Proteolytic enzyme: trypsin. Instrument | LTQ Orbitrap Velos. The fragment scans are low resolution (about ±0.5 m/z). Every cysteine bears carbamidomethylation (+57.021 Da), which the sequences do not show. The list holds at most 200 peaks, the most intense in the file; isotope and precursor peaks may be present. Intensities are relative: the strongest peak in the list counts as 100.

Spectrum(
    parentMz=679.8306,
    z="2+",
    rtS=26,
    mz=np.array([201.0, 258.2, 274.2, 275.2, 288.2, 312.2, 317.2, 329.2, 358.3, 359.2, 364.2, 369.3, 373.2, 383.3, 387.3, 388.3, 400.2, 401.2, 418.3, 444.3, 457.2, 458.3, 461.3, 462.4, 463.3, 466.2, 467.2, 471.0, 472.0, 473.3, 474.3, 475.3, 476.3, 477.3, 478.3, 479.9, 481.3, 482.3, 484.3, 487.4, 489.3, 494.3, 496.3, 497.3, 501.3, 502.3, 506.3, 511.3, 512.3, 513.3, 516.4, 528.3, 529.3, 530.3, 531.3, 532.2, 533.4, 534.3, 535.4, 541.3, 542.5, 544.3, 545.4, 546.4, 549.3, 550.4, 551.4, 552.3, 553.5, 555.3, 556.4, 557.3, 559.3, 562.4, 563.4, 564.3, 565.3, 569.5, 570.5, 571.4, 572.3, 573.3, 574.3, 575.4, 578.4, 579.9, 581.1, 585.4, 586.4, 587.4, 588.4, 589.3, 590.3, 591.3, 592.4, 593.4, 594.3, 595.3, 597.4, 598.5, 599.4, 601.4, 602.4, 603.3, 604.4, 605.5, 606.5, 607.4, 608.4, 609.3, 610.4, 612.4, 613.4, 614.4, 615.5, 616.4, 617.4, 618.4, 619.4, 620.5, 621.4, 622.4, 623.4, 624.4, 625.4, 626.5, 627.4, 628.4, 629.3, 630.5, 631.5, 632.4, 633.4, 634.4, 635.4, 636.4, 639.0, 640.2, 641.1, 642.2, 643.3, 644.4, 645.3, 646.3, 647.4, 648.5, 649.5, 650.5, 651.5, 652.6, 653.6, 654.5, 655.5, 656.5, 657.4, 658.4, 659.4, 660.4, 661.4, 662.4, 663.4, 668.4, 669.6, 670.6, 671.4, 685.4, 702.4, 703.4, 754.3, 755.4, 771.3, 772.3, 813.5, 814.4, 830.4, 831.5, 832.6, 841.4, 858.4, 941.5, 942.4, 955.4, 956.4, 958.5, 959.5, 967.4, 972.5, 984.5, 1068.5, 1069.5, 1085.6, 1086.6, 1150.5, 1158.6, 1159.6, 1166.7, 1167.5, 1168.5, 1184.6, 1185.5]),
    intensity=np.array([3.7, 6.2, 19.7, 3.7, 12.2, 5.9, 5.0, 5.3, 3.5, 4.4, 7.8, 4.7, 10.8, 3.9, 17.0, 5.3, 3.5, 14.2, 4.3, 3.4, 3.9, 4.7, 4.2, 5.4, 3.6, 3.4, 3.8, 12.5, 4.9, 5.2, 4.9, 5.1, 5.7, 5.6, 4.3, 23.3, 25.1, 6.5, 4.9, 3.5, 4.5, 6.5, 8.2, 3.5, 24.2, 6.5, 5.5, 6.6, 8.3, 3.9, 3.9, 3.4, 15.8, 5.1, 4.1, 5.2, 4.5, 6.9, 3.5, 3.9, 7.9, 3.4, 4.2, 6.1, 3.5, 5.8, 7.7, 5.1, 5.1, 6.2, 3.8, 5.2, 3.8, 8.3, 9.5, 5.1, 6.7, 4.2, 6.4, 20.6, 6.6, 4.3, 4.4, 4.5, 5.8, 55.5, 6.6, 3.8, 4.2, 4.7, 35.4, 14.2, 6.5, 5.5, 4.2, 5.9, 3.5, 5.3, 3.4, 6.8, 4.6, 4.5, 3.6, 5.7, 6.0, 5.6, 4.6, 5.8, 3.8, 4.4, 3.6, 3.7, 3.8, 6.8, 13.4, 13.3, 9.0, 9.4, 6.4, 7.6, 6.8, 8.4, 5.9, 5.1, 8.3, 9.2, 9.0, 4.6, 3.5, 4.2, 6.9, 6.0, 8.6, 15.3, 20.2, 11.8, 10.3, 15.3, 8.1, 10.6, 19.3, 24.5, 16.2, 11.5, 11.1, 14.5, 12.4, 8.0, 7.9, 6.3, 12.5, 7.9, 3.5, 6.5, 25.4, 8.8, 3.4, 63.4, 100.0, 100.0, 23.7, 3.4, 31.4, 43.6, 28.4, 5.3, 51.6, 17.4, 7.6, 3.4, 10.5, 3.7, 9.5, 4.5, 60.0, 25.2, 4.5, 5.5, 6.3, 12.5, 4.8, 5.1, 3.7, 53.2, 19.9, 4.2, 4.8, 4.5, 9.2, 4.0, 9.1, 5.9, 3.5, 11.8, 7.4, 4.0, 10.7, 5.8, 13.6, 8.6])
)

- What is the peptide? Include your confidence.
  1. AEGE[Methyl]QQNSNLVR: 90%

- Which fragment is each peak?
  y2 at 274.2, y3 at 387.3, y4 at 501.3, y5 at 588.4, y6 at 702.4, y7 at 830.4, y8 at 958.5, y8++ at 479.9, y10 at 1158.6, y10++ at 579.9, y11++ at 644.4, b3 at 258.2, b4 at 401.2, b5 at 529.3, b6 at 657.4, b7 at 771.3, b8 at 858.4, b9 at 972.5, b10 at 1085.6, b11 at 1184.6, y4-NH3 at 484.3, y7-NH3 at 813.5, y8-NH3 at 941.5, b4-H2O at 383.3, b5-H2O at 511.3, b5-NH3 at 512.3, b6-NH3 at 640.2, b7-NH3 at 754.3, b8-NH3 at 841.4, b9-NH3 at 955.4, b10-NH3 at 1068.5, b11-NH3 at 1167.5, a4 at 373.2, precursor-H2O++ at 670.6, y3 isotope at 388.3, y4 isotope at 502.3, b5 isotope at 530.3, y5 isotope at 589.3, b6-NH3 isotope at 641.1, b6 isotope at 658.4, y6 isotope at 703.4, b7-NH3 isotope at 755.4, b7 isotope at 772.3, y7-NH3 isotope at 814.4, y7 isotope at 831.5, y8-NH3 isotope at 942.4, b9-NH3 isotope at 956.4, y8 isotope at 959.5, b10-NH3 isotope at 1069.5, b10 isotope at 1086.6, y10 isotope at 1159.6, b11-NH3 isotope at 1168.5, b11 isotope at 1185.5

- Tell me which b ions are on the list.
  b3, b4, b5, b6, b7, b8, b9, b10 and b11.